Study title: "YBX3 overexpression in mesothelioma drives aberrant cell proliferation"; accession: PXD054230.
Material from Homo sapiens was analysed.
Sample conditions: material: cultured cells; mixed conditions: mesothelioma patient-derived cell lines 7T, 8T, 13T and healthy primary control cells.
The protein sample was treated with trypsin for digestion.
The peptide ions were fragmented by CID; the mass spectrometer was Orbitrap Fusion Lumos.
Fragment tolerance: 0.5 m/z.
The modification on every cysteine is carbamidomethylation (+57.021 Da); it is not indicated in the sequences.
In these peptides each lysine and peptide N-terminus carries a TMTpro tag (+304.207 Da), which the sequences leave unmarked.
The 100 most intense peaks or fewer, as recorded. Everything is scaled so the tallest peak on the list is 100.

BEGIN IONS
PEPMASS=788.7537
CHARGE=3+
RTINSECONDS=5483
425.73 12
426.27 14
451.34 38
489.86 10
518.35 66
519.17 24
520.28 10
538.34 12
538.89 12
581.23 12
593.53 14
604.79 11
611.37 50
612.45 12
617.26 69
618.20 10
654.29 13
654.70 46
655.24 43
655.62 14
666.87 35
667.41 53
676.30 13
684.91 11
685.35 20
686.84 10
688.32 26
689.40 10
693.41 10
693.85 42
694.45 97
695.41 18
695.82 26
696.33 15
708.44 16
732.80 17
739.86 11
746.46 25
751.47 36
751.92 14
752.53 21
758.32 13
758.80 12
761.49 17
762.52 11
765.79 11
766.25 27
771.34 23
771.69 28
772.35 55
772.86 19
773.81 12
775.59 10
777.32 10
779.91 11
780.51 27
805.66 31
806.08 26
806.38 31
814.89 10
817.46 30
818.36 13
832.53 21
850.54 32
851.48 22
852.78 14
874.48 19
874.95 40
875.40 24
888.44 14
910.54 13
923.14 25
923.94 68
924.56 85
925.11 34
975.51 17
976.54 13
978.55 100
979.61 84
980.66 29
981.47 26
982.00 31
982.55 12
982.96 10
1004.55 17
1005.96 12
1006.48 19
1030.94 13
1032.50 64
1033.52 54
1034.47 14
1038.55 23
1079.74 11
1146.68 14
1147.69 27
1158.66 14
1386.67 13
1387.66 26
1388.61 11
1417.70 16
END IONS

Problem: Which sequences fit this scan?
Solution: YLLGVQPAWGSAEAVDIDR
ID confidence: 99%

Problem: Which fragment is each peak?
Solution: 518.35 [y4] | 519.17 [y4+i] | 617.26 [y5] | 618.20 [y5+i] | 666.87 [b9²⁺] | 688.32 [y6] | 689.40 [y6+i] | 693.85 [y13²⁺] | 694.45 [b3] | 751.47 [b4] | 817.46 [y7] | 818.36 [y7+i] | 832.53 [b5-H2O] | 850.54 [b5] | 851.48 [b5+i] | 874.95 [b14²⁺] | 888.44 [y8] | 923.94 [b15²⁺] | 975.51 [y9] | 978.55 [b6] | 982.00 [b16²⁺] | 1032.50 [y10] | 1146.68 [b8] | 1386.67 [y13]